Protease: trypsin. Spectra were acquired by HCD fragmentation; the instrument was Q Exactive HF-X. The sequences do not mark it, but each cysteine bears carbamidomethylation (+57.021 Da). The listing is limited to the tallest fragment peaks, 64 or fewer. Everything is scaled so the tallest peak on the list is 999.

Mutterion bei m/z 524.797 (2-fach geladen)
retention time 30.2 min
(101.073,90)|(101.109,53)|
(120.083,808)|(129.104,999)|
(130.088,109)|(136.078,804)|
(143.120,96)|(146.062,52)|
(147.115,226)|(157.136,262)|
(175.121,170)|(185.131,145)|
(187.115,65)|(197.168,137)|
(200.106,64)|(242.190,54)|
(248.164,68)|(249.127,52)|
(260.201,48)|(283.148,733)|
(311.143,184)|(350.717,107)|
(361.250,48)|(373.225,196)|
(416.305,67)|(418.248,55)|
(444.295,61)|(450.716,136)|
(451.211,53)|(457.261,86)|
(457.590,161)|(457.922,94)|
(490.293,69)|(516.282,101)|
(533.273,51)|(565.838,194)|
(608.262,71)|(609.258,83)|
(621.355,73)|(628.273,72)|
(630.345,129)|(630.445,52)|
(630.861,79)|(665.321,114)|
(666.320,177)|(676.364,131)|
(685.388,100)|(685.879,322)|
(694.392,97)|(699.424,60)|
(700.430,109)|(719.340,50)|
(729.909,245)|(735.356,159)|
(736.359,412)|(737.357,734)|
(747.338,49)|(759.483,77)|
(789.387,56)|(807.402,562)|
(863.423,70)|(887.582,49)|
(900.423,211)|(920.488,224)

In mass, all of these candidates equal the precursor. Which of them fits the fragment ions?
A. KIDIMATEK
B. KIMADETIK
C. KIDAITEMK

Best fit: B

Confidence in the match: secure, 99%
Assignments: 101.11: a1 | 129.10: y1-H2O | 130.09: y1-NH3 | 147.12: y1 | 242.19: b2 | 260.20: y2 | 361.25: y3 | 490.29: y4 | 516.28: p-NH3^2 | 676.36: y6 | 789.39: b7 | 807.40: y7 | 920.49: y8